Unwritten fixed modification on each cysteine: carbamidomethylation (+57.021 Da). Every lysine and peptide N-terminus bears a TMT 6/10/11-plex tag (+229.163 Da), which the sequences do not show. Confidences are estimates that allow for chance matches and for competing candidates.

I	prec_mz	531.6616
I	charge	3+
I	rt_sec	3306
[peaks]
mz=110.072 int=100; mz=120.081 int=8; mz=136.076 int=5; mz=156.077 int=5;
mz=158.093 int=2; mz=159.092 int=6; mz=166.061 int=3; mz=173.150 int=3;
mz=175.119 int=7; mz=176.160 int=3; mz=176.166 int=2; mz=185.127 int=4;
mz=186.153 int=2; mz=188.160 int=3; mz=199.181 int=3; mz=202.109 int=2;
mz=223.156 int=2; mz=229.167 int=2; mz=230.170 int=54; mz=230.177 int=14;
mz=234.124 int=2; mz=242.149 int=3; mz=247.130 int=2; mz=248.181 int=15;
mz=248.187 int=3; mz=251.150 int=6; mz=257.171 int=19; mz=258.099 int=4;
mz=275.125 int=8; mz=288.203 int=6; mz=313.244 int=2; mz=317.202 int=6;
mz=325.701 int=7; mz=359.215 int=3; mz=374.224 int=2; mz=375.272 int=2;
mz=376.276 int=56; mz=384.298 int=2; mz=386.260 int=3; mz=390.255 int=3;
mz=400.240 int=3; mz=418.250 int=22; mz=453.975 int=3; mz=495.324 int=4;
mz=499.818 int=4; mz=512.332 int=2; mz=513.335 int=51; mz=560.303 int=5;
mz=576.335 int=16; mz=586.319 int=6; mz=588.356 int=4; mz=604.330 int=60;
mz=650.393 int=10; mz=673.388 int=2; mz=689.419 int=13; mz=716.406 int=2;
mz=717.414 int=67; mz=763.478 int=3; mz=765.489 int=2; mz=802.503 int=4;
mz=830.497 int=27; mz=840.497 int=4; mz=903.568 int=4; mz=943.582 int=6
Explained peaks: {"110.072": "imm. H", "159.092": "imm. W", "223.156": "internal LH-CO", "230.170": "intact tag", "247.130": "internal HH-CO", "251.150": "internal LH", "257.171": "y2++", "275.125": "internal HH", "317.202": "b1", "325.701": "y3++", "376.276": "y1", "390.255": "a2", "400.240": "b2-H2O", "418.250": "b2", "495.324": "y6++", "513.335": "y2", "576.335": "a3", "586.319": "b3-H2O", "604.330": "b3", "650.393": "y3", "689.419": "a4", "717.414": "b4", "763.478": "y4", "802.503": "a5", "830.497": "b5", "943.582": "b6"}
Assignment: STWLILHHK
ID confidence: 99%
Modifications: only the fixed ones; Chemical formula: C70[13C]8H123N17[15N]2O16; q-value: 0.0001; Protein match: Cytochrome b5 (CYB5A, P00167); Taxon: Homo sapiens; Neutral mass: 1591.963 Da

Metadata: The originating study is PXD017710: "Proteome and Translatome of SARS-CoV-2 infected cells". The sample was taken from Homo sapiens. Peptides were generated by digestion with trypsin. These are HCD spectra acquired on Q Exactive HF.